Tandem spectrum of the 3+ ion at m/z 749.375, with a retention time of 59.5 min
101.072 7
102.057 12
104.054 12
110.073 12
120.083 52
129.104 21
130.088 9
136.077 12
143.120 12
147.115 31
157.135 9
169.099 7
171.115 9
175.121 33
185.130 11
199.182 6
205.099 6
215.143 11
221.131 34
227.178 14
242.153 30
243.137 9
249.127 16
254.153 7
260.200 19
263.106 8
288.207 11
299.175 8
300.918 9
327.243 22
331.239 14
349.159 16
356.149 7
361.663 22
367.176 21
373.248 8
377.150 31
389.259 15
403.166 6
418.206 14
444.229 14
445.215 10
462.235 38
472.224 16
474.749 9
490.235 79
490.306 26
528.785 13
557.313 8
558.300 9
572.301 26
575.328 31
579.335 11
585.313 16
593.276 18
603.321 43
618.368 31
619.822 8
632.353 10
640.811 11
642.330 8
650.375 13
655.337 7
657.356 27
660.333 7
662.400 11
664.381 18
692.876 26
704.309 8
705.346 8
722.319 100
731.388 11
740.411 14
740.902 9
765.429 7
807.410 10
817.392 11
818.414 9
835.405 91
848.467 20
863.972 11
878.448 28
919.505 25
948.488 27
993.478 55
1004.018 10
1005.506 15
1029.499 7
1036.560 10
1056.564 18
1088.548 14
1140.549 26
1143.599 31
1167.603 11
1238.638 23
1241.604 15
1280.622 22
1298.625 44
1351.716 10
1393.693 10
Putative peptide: HGATPEEILGTFDEMQTTLR
How sure: high
PTMs: none; Explained intensity: 50%; Bonds covered: 14 of 19; Protein match: DegV family protein (RAK27_08935, A0AAW9JYS1); Protein positions: 136-155; Species: Carnobacterium maltaromaticum; Residues the ladder does not order: H1-T4, P5-E6, E14-M15
Peak annotations: 175.121 y1 | 288.207 y2 | 389.259 y3 | 490.306 y4 | 618.368 y5 | 878.448 y7 | 993.478 y8 | 1140.549 y9 | 1241.604 y10 | 1298.625 y11 | 367.176 b4 | 593.276 b6 | 722.319 b7 | 361.663 b7²⁺ | 835.405 b8 | 418.206 b8²⁺ | 948.488 b9 | 474.749 b9²⁺ | 1005.506 b10 | 731.388 y6-H2O | 1280.622 y11-H2O | 640.811 y11-H2O²⁺ | 1393.693 y12-H2O | 818.414 y14-H2O²⁺ | 704.309 b7-H2O | 817.392 b8-H2O | 1088.548 b11-H2O | 807.410 a8 | 143.120 internal LG-CO | 171.115 internal LG | 199.182 internal IL-CO | 215.143 internal TL | 221.131 internal TF-CO | 227.178 internal IL | 243.137 internal EI | 249.127 internal TF | 263.106 internal FD | 356.149 internal PEE | 101.072 imm Q | 102.057 imm E | 104.054 imm M | 110.073 imm H | 120.083 imm F

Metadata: Sample conditions: material: bacterial cells; medium: meat simulation medium; time: exponential growth phase. Cleaved with trypsin. MS2 spectra: HCD, acquired on Q Exactive HF-X.